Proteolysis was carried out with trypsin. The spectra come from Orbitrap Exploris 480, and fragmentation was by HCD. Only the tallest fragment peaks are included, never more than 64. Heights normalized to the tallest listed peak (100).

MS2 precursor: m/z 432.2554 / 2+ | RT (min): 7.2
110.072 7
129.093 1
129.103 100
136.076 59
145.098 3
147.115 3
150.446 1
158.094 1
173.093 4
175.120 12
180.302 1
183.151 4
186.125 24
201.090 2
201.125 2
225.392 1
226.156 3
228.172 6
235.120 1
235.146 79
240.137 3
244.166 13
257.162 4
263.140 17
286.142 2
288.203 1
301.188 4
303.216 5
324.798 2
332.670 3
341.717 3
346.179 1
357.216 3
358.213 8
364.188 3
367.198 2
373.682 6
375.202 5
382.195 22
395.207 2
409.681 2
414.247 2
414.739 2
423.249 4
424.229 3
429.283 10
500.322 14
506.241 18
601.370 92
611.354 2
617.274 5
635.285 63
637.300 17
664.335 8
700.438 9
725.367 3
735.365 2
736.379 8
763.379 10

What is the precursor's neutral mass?
862.496 Da, where the mass equals 2 times (m/z − 1.00728).

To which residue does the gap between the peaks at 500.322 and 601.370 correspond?
Difference 101.048, in line with threonine (T) (residue mass 101.048).

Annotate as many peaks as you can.
y1+	147.115
y2+	244.166
y4+	429.283
y5+	500.322
y6+	601.370
y6++	301.188
y7+	700.438
b2+	263.140
b3+	364.188
y1-H2O+	129.103
y2-H2O+	226.156
y7-H2O++	341.717
b3-H2O+	346.179
a2+	235.146
prec-H2O++	423.249
internal-TA-CO	145.098
internal-TA	173.093
internal-GK	186.125
internal-VT	201.125
internal-AGK	257.162
internal-TAGK	358.213
Imm-Y	136.076

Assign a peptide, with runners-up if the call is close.
YVTAGKPK
Probability: 99%
Likely interfering peptide: VKEMAER/2 at m/z 431.73, with y1+ 175.120, b2+ 228.172, b3+ 357.216, y3+ 375.202, y4+ 506.241, y5+ 635.285, y6+ 763.379